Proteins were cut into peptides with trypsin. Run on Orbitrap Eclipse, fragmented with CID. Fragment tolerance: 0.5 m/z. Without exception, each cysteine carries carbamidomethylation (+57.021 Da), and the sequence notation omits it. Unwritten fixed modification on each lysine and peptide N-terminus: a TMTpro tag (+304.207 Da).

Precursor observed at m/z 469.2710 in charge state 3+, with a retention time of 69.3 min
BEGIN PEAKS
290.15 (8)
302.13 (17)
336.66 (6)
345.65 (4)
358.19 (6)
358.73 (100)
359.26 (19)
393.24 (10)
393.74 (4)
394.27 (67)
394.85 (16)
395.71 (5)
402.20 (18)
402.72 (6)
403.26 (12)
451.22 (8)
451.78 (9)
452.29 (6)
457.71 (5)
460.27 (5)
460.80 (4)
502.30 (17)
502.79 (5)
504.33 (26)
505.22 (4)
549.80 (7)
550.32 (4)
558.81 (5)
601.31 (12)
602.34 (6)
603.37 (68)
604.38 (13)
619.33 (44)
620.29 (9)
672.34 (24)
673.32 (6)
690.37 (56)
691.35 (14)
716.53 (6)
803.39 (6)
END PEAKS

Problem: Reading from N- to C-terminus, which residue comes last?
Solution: The residue is arginine (R).

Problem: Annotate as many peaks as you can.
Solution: 290.15: y2 +DR, 403.26: y3 +L, 619.33: y5 +DT, 690.37: y6 +A, 345.65: y6(2+), 803.39: y7 +L, 402.20: y7(2+), 603.37: b3 +AQV, 716.53: b4 +L, 358.73: b4(2+), 394.27: b5(2+) +A, 502.30: b7(2+) +DT, 558.81: b8(2+) +L, 601.31: y5-H2O, 672.34: y6-H2O, 393.24: y7-H2O(2+), 549.80: b8-H2O(2+), 451.78: y8(2+) or b6(2+), 504.33: y4 or b2, 604.38: b3 13C, 620.29: y5 13C, 691.35: y6 13C

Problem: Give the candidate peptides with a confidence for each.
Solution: AQVLADTLDR
Posterior probability: 0.99
Also possible: n/a

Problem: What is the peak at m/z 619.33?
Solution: The peak at m/z 619.33 is assigned to y5, which represents the last 5 residues (DTLDR), charge 1+.